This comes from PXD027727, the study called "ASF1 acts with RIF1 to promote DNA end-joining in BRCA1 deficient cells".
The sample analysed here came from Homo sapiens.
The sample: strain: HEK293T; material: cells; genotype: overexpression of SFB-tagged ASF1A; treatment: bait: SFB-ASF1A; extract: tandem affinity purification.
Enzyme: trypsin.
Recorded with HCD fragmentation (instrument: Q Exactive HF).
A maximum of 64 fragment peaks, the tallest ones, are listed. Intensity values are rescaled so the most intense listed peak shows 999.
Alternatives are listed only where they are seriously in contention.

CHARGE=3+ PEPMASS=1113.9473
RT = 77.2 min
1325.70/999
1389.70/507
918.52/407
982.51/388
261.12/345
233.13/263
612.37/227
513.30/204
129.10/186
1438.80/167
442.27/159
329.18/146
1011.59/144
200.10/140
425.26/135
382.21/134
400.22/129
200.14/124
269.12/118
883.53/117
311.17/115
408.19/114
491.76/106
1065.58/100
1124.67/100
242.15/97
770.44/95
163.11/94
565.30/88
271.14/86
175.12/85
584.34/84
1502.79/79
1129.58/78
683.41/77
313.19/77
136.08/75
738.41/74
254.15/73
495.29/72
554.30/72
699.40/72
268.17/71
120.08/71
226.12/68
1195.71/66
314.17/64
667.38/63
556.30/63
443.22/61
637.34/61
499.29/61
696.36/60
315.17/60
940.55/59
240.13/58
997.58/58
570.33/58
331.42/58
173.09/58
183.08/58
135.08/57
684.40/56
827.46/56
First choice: AKELAVSALGAIATAAQASLLPYFPAIM(ox)EHLR, probability 99%
Modified residues: oxidation on M28; Theoretical neutral mass: 3338.8061 Da; Bonds covered: 20 of 31; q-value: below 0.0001; From protein: Importin-4 (IPO4, Q8TEX9); Precursor neutral mass: 3338.820 Da; Order taken from the database: A1-K2, T14-A15, A16-L20, P22-Y23, P25-M28, H30-L31
Peak identities: 120.08 -> imm F, 136.08 -> imm Y, 173.09 -> internal AT, 175.12 -> y1, 200.10 -> internal AQ, 200.14 -> b2, 233.13 -> internal PY-CO, 242.15 -> internal ALG, 261.12 -> internal PY, 271.14 -> internal AAQ, 311.17 -> b3-H2O, 313.19 -> internal ALGA, 314.17 -> internal ELA, 315.17 -> internal ATAA, 329.18 -> b3, 400.22 -> internal QASL, 425.26 -> y3, 442.27 -> b4, 491.76 -> y8++, 495.29 -> b5-H2O, 513.30 -> b5, 554.30 -> y4, 565.30 -> y9++, 612.37 -> b6, 637.34 -> y5-CH4SO, 684.40 -> b15++, 699.40 -> b7, 770.44 -> b8, 883.53 -> b9, 918.52 -> y8-CH4SO, 940.55 -> b10, 982.51 -> y8, 1011.59 -> b11, 1065.58 -> y9-CH4SO, 1124.67 -> b12, 1129.58 -> y9, 1195.71 -> b13, 1325.70 -> y11-CH4SO, 1389.70 -> y11, 1438.80 -> y12-CH4SO, 1502.79 -> y12